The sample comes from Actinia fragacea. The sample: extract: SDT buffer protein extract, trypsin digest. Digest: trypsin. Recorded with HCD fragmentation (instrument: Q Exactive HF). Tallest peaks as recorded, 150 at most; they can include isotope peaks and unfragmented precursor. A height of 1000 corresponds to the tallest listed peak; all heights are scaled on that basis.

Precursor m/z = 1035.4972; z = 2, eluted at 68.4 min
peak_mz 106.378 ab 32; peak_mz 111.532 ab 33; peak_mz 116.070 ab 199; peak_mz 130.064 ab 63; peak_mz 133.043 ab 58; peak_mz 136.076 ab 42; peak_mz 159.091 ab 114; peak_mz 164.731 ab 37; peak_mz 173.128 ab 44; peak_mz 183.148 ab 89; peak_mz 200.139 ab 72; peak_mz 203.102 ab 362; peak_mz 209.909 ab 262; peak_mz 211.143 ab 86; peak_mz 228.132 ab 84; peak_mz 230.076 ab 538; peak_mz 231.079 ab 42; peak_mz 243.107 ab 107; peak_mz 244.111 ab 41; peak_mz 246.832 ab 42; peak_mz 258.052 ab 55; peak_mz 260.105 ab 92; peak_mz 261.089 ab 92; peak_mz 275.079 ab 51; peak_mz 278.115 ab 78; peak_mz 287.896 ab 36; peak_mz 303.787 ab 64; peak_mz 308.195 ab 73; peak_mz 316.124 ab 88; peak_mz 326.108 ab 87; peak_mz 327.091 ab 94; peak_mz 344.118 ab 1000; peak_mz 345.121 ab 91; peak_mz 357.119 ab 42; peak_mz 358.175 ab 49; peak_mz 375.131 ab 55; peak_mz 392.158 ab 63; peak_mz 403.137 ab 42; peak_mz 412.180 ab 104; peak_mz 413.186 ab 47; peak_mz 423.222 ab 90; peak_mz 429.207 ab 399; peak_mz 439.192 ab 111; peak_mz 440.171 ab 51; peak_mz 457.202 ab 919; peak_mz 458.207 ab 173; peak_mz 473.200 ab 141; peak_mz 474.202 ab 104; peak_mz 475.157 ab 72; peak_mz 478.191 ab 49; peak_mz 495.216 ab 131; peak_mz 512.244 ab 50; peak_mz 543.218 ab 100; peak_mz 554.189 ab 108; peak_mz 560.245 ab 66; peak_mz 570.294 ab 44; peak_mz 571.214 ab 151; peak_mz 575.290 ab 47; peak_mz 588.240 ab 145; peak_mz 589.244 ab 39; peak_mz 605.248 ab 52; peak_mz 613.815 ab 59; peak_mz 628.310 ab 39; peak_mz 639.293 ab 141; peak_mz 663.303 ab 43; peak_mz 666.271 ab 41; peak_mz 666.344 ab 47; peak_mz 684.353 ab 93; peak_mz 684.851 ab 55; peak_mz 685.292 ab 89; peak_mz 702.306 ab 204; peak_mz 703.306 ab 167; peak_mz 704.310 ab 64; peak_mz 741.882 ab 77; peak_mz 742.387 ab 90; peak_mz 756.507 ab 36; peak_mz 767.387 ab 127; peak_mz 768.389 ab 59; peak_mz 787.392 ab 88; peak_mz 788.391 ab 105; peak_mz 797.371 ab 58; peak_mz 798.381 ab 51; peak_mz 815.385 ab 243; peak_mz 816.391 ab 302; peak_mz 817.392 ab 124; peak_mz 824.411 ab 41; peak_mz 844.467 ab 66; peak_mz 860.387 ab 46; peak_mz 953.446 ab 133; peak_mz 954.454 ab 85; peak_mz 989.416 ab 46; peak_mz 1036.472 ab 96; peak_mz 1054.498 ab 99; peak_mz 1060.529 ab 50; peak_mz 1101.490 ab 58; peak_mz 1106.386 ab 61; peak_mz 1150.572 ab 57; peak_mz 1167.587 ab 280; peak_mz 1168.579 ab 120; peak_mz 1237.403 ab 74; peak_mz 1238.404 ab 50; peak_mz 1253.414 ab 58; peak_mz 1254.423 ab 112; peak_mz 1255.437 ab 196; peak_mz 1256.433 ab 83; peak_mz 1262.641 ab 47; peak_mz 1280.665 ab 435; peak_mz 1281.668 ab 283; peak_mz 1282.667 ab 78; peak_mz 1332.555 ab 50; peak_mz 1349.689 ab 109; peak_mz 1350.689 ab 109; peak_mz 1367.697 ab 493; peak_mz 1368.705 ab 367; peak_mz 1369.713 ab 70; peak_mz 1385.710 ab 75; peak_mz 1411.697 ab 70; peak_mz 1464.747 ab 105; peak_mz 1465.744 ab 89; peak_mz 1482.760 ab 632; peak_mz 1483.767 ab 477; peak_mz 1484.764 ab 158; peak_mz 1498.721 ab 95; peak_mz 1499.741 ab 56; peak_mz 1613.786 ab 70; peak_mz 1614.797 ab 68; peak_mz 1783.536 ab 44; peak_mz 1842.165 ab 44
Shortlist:
1. DNNIMPPLDTDKGETLLSP (very likely)
Formula: C88H144N22O33S; Precursor error: -9.1 ppm; Bonds covered: 8 of 18; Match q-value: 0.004; Order not shown by the fragments: D1-N2, P7-D11, K12-L17
Fragment assignments: y1 = 116.070, internal PL-CO = 183.148, internal NI-CO = 200.139, y2 = 203.102, internal PL = 211.143, internal NI = 228.132, b2 = 230.076, b2 iso1 = 231.079, internal PPL = 308.195, a3 = 316.124, b3-H2O = 326.108, b3-NH3 = 327.091, b3 = 344.118, b3 iso1 = 345.121, internal PPLD = 423.222, a4 = 429.207, b4-H2O = 439.192, b4-NH3 = 440.171, b4 = 457.202, b4 iso1 = 458.207, a5 = 560.245, b5-NH3 = 571.214, b5 = 588.240, b5 iso1 = 589.244, internal PPLDTD = 639.293, y13-H2O^2 = 684.353, y13-H2O^2 iso1 = 684.851, b6 = 685.292, y14^2 = 741.882, y14^2 iso1 = 742.387, y8 = 844.467, y13-H2O = 1367.697, y13-H2O iso1 = 1368.705, y13-H2O iso2 = 1369.713, y13 = 1385.710, y14-H2O = 1464.747, y14-H2O iso1 = 1465.744, y14 = 1482.760, y14 iso1 = 1483.767, y14 iso2 = 1484.764, y15 = 1613.786, y15 iso1 = 1614.797